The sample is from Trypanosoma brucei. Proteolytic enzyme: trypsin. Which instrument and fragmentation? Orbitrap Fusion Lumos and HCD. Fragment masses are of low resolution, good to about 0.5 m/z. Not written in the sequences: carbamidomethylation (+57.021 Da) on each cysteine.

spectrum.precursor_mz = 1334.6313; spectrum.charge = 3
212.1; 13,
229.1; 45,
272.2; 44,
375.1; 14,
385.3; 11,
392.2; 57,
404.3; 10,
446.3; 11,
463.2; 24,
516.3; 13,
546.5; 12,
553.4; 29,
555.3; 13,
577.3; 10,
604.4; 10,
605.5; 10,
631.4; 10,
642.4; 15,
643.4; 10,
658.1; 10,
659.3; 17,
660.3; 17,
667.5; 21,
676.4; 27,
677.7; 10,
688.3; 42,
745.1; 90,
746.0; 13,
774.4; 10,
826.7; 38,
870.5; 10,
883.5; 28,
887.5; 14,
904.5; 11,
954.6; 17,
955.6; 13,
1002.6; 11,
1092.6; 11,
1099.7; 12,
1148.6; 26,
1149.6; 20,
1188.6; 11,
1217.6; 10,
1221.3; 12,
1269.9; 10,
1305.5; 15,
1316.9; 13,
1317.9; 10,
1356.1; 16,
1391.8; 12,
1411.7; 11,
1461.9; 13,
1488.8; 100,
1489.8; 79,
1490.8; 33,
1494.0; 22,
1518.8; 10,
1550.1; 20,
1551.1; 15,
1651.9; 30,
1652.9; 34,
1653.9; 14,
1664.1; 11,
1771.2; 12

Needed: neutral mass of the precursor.
4000.872 Da, i.e. (m/z − 1.00728) × 3.

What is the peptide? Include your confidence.
NNYANVDIIM[Oxidation]QTAVQNSCNAIYPGWGHASENPALPR, confident

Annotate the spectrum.
212.1 [b2-NH3], 229.1 [b2], 272.2 [y2], 375.1 [b3-NH3], 385.3 [y3], 392.2 [b3], 446.3 [b4-NH3], 463.2 [b4], 546.5 [y10++], 553.4 [y5], 577.3 [b5], 659.3 [b6-NH3], 667.5 [y6], 676.4 [b6], 745.1 [y14++], 774.4 [b7-NH3], 826.7 [y15++], 870.5 [y24+++], 883.5 [y8], 904.5 [b8], 954.6 [y9], 955.6 [y9 iso1], 1148.6 [y11], 1149.6 [y11 iso1], 1269.9 [y23++], 1356.1 [y25++], 1391.8 [y13], 1488.8 [y14], 1489.8 [y14 iso1], 1550.1 [y28++], 1651.9 [y15], 1652.9 [y15 iso1], 1664.1 [y30++]

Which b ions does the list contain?
b2, b3, b4, b5, b6 and b8.

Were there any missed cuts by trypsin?
Missed cleavages: none.